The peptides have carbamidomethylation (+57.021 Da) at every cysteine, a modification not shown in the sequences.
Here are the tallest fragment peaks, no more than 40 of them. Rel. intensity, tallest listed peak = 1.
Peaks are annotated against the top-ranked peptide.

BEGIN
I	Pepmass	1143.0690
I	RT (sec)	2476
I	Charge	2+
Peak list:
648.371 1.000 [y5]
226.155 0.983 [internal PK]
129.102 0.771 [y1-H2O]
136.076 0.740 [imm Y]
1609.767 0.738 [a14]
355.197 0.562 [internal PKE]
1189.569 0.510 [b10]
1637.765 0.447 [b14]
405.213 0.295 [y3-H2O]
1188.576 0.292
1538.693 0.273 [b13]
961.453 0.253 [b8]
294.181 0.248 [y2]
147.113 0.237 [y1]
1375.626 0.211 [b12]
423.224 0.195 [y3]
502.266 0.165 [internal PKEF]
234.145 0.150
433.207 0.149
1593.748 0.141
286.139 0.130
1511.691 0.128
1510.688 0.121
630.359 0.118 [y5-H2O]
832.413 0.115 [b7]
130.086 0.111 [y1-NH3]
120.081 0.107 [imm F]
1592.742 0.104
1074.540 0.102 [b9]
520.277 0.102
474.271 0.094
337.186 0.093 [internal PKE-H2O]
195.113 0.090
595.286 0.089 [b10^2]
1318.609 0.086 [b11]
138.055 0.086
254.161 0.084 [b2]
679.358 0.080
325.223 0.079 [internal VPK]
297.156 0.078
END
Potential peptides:
#1 RPCFSALELDEGYVPKEFK - 99%
PTMs: only the fixed ones
Explained intensity: 83%
Cleavages seen: 12 of 18
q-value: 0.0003
Organism: Equus caballus
Precursor neutral mass: 2284.123 Da
Residues the ladder does not order: R1-P2, C3-L7, P15-K16

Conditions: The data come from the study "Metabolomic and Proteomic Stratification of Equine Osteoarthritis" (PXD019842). organism=Equus caballus. Experimental condition: material: synovial fluid; extract: native (no depletion). The proteins had been digested by trypsin. Measured on Q Exactive.